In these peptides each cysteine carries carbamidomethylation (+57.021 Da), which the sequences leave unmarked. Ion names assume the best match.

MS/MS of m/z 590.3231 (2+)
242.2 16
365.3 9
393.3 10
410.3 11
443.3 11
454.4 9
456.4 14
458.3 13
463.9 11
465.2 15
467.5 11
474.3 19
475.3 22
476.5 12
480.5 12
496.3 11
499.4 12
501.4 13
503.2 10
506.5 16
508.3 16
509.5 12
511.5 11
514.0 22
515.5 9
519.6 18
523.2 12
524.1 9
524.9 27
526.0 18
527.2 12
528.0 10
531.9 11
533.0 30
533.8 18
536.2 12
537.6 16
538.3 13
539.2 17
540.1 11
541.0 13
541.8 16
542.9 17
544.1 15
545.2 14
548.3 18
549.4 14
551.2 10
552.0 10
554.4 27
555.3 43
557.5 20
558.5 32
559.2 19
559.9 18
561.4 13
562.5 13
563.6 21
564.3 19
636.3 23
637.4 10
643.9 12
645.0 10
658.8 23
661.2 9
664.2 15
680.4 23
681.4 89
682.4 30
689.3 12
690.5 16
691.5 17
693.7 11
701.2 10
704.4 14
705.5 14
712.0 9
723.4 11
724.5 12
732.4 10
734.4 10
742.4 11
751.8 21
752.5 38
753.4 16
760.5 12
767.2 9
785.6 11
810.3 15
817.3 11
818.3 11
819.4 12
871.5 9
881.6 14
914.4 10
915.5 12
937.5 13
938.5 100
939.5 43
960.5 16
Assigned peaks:
242.2  b2
410.3  b4-H2O
456.4  y4
681.4  y6
682.4  y6 13C
752.5  y7
753.4  y7 13C
881.6  y8
938.5  y9
939.5  y9 13C
Best candidate: LQGEAPQSALR(+10)
Probability: 0.99
Elemental formula: C43[13C]6H84N12[15N]4O17 | Calculated mass: 1178.6283 Da | Error: +2.8 ppm | Bond coverage: 5 of 10 | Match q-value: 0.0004 | Protein match: TRIO and F-actin-binding protein (TRIOBP, Q9H2D6) | Protein positions: 2084-2094 | Organism: Homo sapiens

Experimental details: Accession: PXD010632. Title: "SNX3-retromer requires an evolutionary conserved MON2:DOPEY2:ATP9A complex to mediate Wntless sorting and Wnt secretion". This one is from Homo sapiens. Recorded for this sample: strain: RPE-1; material: cell lysate; extract: GFP nanotrap immunoprecipitation; silac channels: GFP (light), GFP-SNX3 (medium), GFP-SNX12 (heavy). Peptides were produced with trypsin as the protease. These are CID spectra acquired on LTQ Orbitrap Velos. Expect fragment mass errors of up to 0.5 m/z.